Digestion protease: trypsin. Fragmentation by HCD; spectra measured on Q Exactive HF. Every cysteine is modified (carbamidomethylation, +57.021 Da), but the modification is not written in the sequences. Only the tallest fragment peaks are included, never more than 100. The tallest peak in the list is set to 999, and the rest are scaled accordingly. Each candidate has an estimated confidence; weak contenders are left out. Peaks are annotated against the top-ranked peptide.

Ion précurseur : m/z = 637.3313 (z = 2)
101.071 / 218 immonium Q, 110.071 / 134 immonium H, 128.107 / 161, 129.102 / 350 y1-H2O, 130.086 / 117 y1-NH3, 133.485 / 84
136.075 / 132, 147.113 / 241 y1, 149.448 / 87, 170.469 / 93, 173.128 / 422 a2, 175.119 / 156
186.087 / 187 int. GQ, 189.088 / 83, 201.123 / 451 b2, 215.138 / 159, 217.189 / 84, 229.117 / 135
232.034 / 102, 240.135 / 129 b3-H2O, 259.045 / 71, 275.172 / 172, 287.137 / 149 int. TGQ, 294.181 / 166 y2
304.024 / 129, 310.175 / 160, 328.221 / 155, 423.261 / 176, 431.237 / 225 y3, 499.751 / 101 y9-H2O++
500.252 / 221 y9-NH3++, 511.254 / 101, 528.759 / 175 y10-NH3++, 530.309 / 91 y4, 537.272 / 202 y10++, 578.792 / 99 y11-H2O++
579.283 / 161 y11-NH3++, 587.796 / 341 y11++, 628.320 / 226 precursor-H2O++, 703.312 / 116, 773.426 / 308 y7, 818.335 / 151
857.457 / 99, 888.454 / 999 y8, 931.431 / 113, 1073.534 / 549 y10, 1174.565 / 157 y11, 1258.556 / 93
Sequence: VTGQDGSVVHFK (prob. 0.99)
Modified residues: none
Elemental formula: C56H88N16O18
Calculated mass: 1272.6463 Da
Error: +1.4 ppm
Cleavages seen: 8 of 11
Precursor neutral mass: 1272.648 Da
Residues whose order the peaks leave open: G3-Q4, G6-V8